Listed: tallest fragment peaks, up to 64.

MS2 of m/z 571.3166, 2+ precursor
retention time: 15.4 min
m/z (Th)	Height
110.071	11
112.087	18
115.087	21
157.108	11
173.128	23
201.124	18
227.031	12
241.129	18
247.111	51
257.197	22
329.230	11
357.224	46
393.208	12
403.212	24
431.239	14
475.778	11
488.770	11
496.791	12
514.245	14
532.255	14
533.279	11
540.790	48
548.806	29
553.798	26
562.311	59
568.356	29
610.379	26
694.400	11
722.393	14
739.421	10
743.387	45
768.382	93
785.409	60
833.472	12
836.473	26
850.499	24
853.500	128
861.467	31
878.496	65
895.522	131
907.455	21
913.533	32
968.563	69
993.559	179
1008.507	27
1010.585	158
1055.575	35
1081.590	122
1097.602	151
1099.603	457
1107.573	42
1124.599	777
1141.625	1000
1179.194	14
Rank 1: VTRPRERPM
Chance of being right: 99%
PTMs: none; Elemental formula: C47H84N18O13S; Precursor mass error: +0.0 ppm; Explained intensity: 39%; Order not shown by the fragments: V1-T2, P4-R5
Marked peaks: 112.087 = imm. R-NH3 | 173.128 = a2+ | 201.124 = b2+ | 247.111 = y2+ | 329.230 = a3+ | 357.224 = b3+ | 393.208 = y6++ | 403.212 = y3+ | 496.791 = b8++ | 514.245 = y4-H2O+ | 532.255 = y4+ | 562.311 = precursor-H2O++ | 610.379 = b5+ | 722.393 = b6-NH3+ | 739.421 = b6+ | 768.382 = y6-NH3+ | 785.409 = y6+ | 878.496 = b7-NH3+ | 895.522 = b7+ | 1141.625 = precursor+

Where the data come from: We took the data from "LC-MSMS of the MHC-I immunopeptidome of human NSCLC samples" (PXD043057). Sample organism: Homo sapiens. Sample details: material: lung tumor tissue; clinical group: non-small cell lung carcinoma; extract: MHC class I immunoprecipitation (W6/32), eluted peptides. These are peptides measured without any protease digest. Acquired on orbitrap.